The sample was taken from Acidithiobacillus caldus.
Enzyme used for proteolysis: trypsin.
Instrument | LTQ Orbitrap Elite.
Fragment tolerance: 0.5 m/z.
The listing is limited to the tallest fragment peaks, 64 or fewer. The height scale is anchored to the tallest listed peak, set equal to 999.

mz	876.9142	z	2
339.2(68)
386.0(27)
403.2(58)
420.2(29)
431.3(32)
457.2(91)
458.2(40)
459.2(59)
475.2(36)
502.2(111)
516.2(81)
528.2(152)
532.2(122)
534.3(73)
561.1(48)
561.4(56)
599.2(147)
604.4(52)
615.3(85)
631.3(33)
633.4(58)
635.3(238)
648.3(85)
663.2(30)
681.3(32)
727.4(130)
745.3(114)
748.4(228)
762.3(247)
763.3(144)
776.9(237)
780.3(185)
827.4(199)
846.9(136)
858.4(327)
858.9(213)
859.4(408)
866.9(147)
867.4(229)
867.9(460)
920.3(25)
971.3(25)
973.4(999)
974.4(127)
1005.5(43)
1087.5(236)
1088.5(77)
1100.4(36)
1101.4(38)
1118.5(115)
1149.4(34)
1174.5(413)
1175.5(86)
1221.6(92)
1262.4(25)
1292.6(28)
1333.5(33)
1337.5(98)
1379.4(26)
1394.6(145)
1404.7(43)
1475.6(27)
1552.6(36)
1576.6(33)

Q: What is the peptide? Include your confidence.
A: VTGTGYSNPQLCGGGVDK (0.99)

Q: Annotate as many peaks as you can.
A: y10 at 973.4, precursor-H2O 2+ at 867.9, y12 at 1174.5, b9-H2O or y9-NH3 at 859.4, y9-H2O at 858.4, b8-H2O at 762.3, y7 at 635.3, y16 2+ at 776.9, y11 at 1087.5, y8 at 748.4, y17 2+ at 827.4, b8 at 780.3, y14 at 1394.6, y10 isotope at 974.4, y6 at 532.2, b11 at 1118.5, y13 at 1337.5, b12 at 1221.6, y5-H2O at 457.2, y12 isotope at 1175.5, b7-H2O at 648.3, y11 isotope at 1088.5, b6-H2O at 561.1, b10 at 1005.5, b11-NH3 at 1101.4, y16 at 1552.6, y5 at 475.2, b11-H2O at 1100.4

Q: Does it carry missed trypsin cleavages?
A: Zero missed sites.

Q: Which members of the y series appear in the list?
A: y5, y6, y7, y8, y10, y11, y12, y13, y14, y16 and y17.